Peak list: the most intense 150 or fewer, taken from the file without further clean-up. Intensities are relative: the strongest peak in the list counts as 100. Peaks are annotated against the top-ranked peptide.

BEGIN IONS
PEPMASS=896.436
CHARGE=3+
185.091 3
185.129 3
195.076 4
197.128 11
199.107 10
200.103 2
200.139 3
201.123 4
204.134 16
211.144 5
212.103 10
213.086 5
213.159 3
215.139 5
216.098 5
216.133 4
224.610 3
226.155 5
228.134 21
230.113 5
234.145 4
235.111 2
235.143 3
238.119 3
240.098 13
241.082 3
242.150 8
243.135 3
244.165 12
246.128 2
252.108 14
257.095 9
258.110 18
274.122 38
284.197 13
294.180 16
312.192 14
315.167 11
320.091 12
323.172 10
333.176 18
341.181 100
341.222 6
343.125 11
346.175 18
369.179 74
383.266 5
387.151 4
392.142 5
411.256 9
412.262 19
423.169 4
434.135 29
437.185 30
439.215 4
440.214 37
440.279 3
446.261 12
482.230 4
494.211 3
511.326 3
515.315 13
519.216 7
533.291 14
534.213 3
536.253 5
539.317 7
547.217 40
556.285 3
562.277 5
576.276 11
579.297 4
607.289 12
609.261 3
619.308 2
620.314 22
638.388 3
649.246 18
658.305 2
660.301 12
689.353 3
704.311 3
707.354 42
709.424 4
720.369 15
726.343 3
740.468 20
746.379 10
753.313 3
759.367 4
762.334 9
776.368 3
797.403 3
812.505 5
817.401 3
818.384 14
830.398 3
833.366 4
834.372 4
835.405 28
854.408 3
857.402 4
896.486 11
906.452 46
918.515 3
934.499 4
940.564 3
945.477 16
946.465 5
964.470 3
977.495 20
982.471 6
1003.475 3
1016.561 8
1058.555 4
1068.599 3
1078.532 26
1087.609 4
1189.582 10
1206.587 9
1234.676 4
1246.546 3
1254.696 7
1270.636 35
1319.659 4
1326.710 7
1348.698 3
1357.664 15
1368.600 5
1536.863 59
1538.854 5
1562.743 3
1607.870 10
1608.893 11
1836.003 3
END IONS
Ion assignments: [(204.13, "y1"), (246.13, "a2"), (274.12, "b2"), (284.20, "int(VAL)"), (315.17, "y2-H2O"), (333.18, "y2"), (387.15, "int(EQE)"), (392.14, "int(DFE)"), (423.17, "int(C[Carbamidomethyl]YV)"), (437.19, "b3"), (446.26, "y3"), (533.29, "y4"), (536.25, "b4"), (579.30, "a5"), (607.29, "b5"), (620.31, "y5"), (689.35, "y6-H2O"), (707.35, "y6"), (720.37, "b6"), (817.40, "b7-H2O"), (818.38, "y7-NH3"), (835.41, "b7"), (906.45, "y8"), (964.47, "b8-H2O"), (977.50, "y9"), (982.47, "b8"), (1078.53, "y10"), (1189.58, "y11-NH3"), (1206.59, "y11"), (1319.66, "y12"), (1368.60, "b11")]
Top candidate: LC[Carbamidomethyl]YVALDFEQEIQTAAQSSSLEK[Carbamidomethyl]
Conf.: 70%
Alternatives: LC[Carbamidomethyl]YVALDFEQEIQTAAQSSSLE[Carbamidomethyl]K (confidence 5%); anything else (confidence 25%)

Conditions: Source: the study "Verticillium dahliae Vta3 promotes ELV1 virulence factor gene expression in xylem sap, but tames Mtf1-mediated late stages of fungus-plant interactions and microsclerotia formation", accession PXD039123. Taxon: Verticillium dahliae JR2. Sample conditions: strain: JR2; material: mycelium; medium: potato dextrose medium; time: 5 days growth; extract: GFP-Trap pull-down eluate. The proteins had been digested by trypsin. The instrument used was Q Exactive HF. Note that fragments of known charge are reported as if singly charged.